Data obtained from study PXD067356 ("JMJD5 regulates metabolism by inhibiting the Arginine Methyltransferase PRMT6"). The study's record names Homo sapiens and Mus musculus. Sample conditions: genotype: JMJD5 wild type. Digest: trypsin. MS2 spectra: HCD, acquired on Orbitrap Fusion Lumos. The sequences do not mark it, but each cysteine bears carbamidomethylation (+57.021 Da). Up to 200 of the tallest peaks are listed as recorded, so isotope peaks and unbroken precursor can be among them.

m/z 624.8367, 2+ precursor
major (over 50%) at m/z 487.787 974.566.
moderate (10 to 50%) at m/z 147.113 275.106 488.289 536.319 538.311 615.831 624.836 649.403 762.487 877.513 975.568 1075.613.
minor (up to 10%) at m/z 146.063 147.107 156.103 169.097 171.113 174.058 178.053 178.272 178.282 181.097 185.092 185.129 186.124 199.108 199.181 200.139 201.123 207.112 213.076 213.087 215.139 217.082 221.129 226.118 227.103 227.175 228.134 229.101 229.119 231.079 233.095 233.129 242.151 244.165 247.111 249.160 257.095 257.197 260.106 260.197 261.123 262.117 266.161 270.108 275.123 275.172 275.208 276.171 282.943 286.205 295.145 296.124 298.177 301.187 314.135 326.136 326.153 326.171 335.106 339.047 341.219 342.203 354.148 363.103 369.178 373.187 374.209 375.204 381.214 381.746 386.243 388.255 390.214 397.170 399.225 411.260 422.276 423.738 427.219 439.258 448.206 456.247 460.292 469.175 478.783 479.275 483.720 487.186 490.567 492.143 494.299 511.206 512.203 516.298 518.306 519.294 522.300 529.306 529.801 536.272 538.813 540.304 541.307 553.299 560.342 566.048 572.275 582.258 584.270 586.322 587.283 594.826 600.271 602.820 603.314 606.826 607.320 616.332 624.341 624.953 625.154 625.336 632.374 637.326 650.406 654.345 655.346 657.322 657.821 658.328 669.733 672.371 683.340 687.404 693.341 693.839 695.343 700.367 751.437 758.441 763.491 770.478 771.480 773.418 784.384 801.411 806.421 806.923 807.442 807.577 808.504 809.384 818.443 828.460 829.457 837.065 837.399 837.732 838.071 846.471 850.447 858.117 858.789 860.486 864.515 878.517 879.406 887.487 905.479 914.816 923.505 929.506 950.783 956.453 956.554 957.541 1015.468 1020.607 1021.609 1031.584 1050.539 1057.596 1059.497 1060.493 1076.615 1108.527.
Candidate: (ac)-MTPDLLNFKK - 0.99
PTMs: acetylation on the N-terminus; Calculated monoisotopic mass: 1247.6584 Da; Precursor mass error: +0.4 ppm; Explained intensity: 81%; Cleavages seen: 9 of 9; Residues the ladder does not order: none
Peak annotations: 147.113 y1; 275.208 y2; 422.276 y3; 536.319 y4; 649.403 y5; 762.487 y6; 381.746 y6^2; 877.513 y7; 439.258 y7^2; 974.566 y8; 487.787 y8^2; 1075.613 y9; 538.311 y9^2; 174.058 b1; 275.106 b2; 487.186 b4; 600.271 b5; 257.197 y2-H2O; 518.306 y4-H2O; 519.294 y4-NH3; 632.374 y5-NH3; 860.486 y7-NH3; 956.554 y8-H2O; 957.541 y8-NH3; 478.783 y8-H2O^2; 479.275 y8-NH3^2; 1057.596 y9-H2O; 529.306 y9-H2O^2; 529.801 y9-NH3^2; 257.095 b2-H2O; 354.148 b3-H2O; 469.175 b4-H2O; 582.258 b5-H2O; 695.343 b6-H2O; 809.384 b7-H2O; 956.453 b8-H2O; 146.063 a1; 247.111 a2; 572.275 a5; 615.831 prec-H2O^2; 624.836 prec^2; 171.113 internal-TP-CO; 181.097 internal-TP-H2O; 185.092 internal-PD-CO; 199.108 internal-TP; 199.181 internal-LL-CO; 200.139 internal-LN-CO; 201.123 internal-DL-CO; 213.087 internal-PD; 227.175 internal-LL; 228.134 internal-LN; 229.119 internal-DL; 262.117 internal-NF; 276.171 internal-FK; 296.124 internal-TPD-H2O; 314.135 internal-TPD; 326.171 internal-PDL; 341.219 internal-LLN; 342.203 internal-DLL; 375.204 internal-LNF; 390.214 internal-NFK; 427.219 internal-TPDL; 456.247 internal-DLLN; 488.289 internal-LLNF; 553.299 internal-PDLLN; 700.367 internal-PDLLNF; 538.813 y9^2 M+1; 616.332 prec-H2O^2 M+1; 625.336 prec^2 M+1; 650.406 y5 M+1; 763.491 y6 M+1; 878.517 y7 M+1; 975.568 y8 M+1; 1076.615 y9 M+1